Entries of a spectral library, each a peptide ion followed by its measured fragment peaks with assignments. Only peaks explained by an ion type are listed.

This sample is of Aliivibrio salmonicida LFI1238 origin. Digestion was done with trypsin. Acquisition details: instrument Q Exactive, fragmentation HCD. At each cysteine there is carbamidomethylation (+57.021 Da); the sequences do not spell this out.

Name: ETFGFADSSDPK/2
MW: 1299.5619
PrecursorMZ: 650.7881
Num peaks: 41
101.108 19 K immonium
102.055 54 a1
120.081 999 F immonium
129.102 139 y1-H2O
130.086 31 y1-NH3
147.113 98 y1
177.102 87 int. FG-CO
187.071 18 int. AD
191.118 20 int. FA-CO
203.066 18 int. DS
203.103 108 a2
205.097 98 int. FG
213.087 175 b2-H2O
219.113 23 int. FA
221.128 61 int. TF-CO
226.155 111 y2-H2O
227.139 12 y2-NH3
231.097 84 b2
244.165 741 y2
249.123 16 int. TF
272.087 16 int. DSS-H2O
274.103 15 int. ADS
276.134 21 int. GFA
290.098 11 int. DSS
306.144 14 int. TFG
334.139 20 int. FAD
352.165 35 int. FGF
359.191 16 y3
360.155 124 b3-H2O
391.161 17 int. GFAD
405.125 17 int. DSSD
417.176 153 b4-H2O
423.201 11 int. FGFA
446.224 14 y4
533.256 75 y5
564.244 15 b5-H2O
648.283 92 y6
719.319 166 y7
866.388 53 y8
923.409 94 y9
1070.480 17 y10
Est. probability: 99%

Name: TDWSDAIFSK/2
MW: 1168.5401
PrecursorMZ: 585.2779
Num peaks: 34
84.081 114 K-NH3 immonium
86.097 657 L/I immonium
88.040 30 D immonium
120.081 189 F immonium
129.102 165 y1-H2O
130.086 89 y1-NH3
147.113 174 y1
157.133 50 int. AI-CO
159.092 999 W immonium
185.128 51 int. AI
187.071 17 int. DA
189.087 325 a2
199.071 18 b2-H2O
203.066 27 int. SD
216.134 44 y2-H2O
217.082 292 b2
234.144 198 y2
235.107 17 int. FS
256.092 19 int. SDA-H2O
274.103 114 int. SDA
274.118 67 int. WS
300.155 45 int. DAI
302.113 21 int. DW
363.202 19 y3-H2O
381.213 255 y3
387.186 54 int. SDAI
389.146 24 int. DWS
460.182 35 int. WSDA
468.727 57 y8-NH3^2+
494.296 43 y4
565.335 71 y5
680.360 79 y6
767.392 181 y7
953.473 60 y8
Est. probability: 99%

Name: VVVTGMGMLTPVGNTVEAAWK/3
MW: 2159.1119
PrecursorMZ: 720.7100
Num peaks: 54
159.092 299 W immonium
169.133 686 int. PV-CO
171.113 111 int. TP-CO
171.149 996 a2
173.129 147 int. VT-CO
183.113 72 int. VT-H2O
187.144 75 int. LT-CO
189.069 100 int. GM
197.128 313 int. PV
199.108 60 int. TP
199.144 999 b2
201.123 272 int. VT
215.139 150 int. LT
216.097 58 int. NT
229.119 102 int. VE
240.134 113 int. VTG-H2O
246.090 69 int. GMG
254.150 149 int. PVG
258.145 119 int. VTG
298.212 139 b3
300.155 92 int. VEA
300.191 60 int. VVT
316.166 62 y2-NH3
333.192 355 y2
357.214 70 int. VVTG
368.192 127 int. PVGN
389.185 72 int. VTGM
404.229 183 y3
451.229 103 y8-NH3^2+
469.240 58 int. PVGNT
475.266 238 y4
488.253 80 y9^2+
577.799 91 y11-NH3^2+
586.309 401 y11^2+
604.309 284 y5
626.330 87 b7-H2O
636.832 56 y12^2+
637.330 61 y12^2+ isotope
644.344 181 b7
703.378 229 y6
757.373 89 b8-H2O
775.384 224 b8
804.426 139 y7
872.433 69 y17-H2O^2+
888.474 66 b9
918.467 115 y8
957.480 64 y9-H2O
958.470 87 y9-NH3
975.489 727 y9
1074.559 195 y10
1153.602 109 y11-H2O
1154.589 165 y11-NH3
1171.611 779 y11
1272.657 117 y12
Est. probability: 99%